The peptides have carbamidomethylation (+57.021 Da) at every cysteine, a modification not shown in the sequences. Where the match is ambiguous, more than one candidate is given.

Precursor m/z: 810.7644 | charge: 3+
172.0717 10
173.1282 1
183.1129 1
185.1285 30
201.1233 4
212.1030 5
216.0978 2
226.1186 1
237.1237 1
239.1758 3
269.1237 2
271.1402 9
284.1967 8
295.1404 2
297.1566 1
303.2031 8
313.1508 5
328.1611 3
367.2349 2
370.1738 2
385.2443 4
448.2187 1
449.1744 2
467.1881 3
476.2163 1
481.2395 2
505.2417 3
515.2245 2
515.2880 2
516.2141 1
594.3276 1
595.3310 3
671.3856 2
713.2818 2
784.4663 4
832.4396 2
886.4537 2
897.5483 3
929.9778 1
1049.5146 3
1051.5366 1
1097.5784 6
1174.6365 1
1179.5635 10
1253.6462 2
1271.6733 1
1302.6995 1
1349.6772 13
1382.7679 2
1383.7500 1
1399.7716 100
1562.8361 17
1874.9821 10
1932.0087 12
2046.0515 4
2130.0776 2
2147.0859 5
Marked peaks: 303.2031 y_3, 515.2880 y_5, 671.3856 y_6, 784.4663 y_7, 897.5483 y_8, 1302.6995 y_12, 1399.7716 y_13, 1562.8361 y_14, 832.4396 y_15^2, 1874.9821 y_17, 1932.0087 y_18, 2046.0515 y_19, 2147.0859 y_20, 185.1285 b_2, 284.1967 b_3, 385.2443 b_4, 1382.7679 y_13-NH3, 2130.0776 y_20-NH3, 367.2349 b_4-H2O, 172.0717 int NG, 173.1282 int VT-CO, 183.1129 int VT-H2O, 201.1233 int VT, 212.1030 int PN, 216.0978 int TN, 226.1186 int PGA, 269.1237 int NGP, 295.1404 int PNT-H2O, 313.1508 int PNT, 370.1738 int TNGP, 476.2163 int PNTY
What it could be: {"ALVTNGPNTYPGANYIIRPDGVK": 0.99}
Chemical formula: C109H172N30O33
Share of listed intensity explained: 76%
Bonds covered: 14 of 22
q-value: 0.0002
Source protein: Multifunctional fusion protein (rpoA, A0A060HJ87)
Order taken from the database: A1-L2, P7-N8, G12-Y15, P19-D20, G21-K23

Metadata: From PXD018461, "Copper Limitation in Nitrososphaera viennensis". organism=Nitrososphaera viennensis EN76. Sample details: strain: EN76; material: cells; treatment: copper limitation (TETA chelator); time: 13 days; extract: TRIzol protein extract. enzyme=trypsin. Source instrument: Q Exactive Plus. Peaks come from MaxQuant's processed lists, in which most multiply charged fragments are given as 1+.